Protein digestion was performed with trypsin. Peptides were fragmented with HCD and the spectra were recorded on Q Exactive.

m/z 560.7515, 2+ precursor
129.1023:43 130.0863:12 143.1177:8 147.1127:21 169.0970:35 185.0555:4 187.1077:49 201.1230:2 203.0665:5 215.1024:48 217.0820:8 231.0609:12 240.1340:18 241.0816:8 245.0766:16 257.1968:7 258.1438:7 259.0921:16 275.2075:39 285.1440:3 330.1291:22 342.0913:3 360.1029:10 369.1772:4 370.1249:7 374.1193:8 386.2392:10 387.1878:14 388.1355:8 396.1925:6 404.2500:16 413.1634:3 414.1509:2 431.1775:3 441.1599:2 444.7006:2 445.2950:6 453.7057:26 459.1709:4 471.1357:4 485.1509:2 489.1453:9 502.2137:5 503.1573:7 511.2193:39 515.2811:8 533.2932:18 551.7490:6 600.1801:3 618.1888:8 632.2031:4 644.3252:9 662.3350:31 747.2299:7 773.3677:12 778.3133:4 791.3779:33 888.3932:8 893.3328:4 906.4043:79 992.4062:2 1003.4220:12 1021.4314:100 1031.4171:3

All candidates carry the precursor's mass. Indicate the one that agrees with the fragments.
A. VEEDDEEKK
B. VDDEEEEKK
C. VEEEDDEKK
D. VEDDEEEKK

B, which is VDDEEEEKK. b and y ion matches: 6 for A, 14 for B, 5 for C and 8 for D.

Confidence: 0.99
Marked peaks:
129.10	y1-18
130.09	y1-17
147.11	y1
187.11	a2
203.07	internal-DD-28
215.10	b2
217.08	internal-DE-28
231.06	internal-DD
241.08	internal-EE-18
245.08	internal-DE
257.20	y2-18
258.14	y4-18^2
259.09	internal-EE
275.21	y2
330.13	b3
342.09	internal-DDE-18
360.10	internal-DDE
370.12	internal-EEE-18
374.12	internal-DEE
386.24	y3-18
387.19	y6-18^2
388.14	internal-EEE
396.19	y6^2
404.25	y3
431.18	a4
441.16	b4-18
444.70	y7-18^2
453.71	y7^2
459.17	b4
489.15	internal-DDEE
502.21	y8-18^2
511.22	y8^2
515.28	y4-18
533.29	y4
551.75	prec-18^2
644.33	y5-18
662.34	y5
773.37	y6-18
791.38	y6
888.39	y7-18
906.40	y7
1003.42	y8-18
1021.43	y8